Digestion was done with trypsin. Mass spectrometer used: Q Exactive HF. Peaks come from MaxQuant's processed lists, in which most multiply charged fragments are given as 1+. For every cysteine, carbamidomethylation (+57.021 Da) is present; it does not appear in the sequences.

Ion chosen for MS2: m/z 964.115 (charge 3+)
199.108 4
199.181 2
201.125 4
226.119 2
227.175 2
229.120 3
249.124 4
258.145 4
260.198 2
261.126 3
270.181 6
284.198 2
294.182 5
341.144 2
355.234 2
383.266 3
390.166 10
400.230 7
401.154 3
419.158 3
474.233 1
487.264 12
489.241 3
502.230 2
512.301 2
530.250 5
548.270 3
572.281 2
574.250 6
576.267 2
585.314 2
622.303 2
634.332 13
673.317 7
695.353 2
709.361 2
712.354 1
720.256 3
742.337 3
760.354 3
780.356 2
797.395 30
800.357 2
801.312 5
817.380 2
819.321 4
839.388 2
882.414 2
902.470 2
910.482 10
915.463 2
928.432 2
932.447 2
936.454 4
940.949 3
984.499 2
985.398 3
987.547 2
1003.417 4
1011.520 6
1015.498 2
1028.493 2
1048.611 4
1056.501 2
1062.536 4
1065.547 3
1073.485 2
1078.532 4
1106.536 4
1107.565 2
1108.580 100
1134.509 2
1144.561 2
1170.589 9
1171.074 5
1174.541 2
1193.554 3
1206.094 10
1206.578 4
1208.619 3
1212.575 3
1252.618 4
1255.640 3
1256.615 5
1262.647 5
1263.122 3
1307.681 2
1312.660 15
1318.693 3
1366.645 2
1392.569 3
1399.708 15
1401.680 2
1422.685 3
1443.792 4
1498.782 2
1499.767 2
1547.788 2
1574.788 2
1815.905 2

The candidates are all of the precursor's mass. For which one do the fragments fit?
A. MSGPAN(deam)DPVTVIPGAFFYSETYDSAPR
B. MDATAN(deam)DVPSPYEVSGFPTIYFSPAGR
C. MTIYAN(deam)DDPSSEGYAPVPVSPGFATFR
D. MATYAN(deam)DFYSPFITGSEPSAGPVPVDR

Pick B, MDATAN(deam)DVPSPYEVSGFPTIYFSPAGR.

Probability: 95%
Assignments: internal PT (199.108) | internal EV-CO (201.125) | internal PAG (226.119) | internal EV (229.120) | internal PY (261.126) | internal PYE (390.166) | y4 (400.230) | b4-H2O (401.154) | b4 (419.158) | y5 (487.264) | internal PSPYE (574.250) | internal PYEVS (576.267) | y6 (634.332) | internal PSPYEV (673.317) | internal PTIYFS (709.361) | b7 (720.256) | y7-NH3 (780.356) | y7 (797.395) | b8-H2O (801.312) | b8 (819.321) | y8 (910.482) | b10-H2O (985.398) | b10 (1003.417) | y9 (1011.520) | y10 (1108.580) | y11 (1255.640) | y12 (1312.660) | b13 (1392.569) | y13 (1399.708) | y14 (1498.782)